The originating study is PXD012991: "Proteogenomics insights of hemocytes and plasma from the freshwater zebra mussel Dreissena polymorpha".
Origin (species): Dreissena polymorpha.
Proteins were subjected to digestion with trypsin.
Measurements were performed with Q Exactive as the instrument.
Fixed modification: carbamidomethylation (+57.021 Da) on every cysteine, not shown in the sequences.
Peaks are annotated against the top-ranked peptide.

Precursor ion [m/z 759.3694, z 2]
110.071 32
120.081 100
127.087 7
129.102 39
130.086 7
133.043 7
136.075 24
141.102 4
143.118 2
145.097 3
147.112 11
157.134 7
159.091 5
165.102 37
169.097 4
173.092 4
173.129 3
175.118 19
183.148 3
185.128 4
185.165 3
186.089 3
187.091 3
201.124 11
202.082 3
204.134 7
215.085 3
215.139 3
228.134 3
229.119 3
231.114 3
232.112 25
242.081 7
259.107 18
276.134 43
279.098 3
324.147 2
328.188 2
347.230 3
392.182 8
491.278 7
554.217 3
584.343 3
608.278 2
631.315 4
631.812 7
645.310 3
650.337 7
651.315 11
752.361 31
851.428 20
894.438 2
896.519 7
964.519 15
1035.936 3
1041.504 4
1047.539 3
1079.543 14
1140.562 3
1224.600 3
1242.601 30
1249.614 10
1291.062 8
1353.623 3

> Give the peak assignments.
immonium F	120.081
y1-H2O	129.102
y1-NH3	130.086
immonium C(cam)	133.043
immonium Y	136.075
y1	147.112
int(VT-CO)	173.129
int(VT)	201.124
int(DL)	229.119
b2-NH3	259.107
b2	276.134
int(YD)	279.098
int(DLV)	328.188
y3	347.230
int(YDL)	392.182
y5	491.278
b4	554.217
y6	651.315
y7	752.361
y8	851.428
y9	964.519
y10	1079.543
y11-H2O	1224.600
y11	1242.601
b12-H2O	1353.623

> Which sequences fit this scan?
- FQYDLVTCGSSLK | 99%

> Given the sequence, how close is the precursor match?
Expected m/z 759.3689; deviation +0.7 ppm.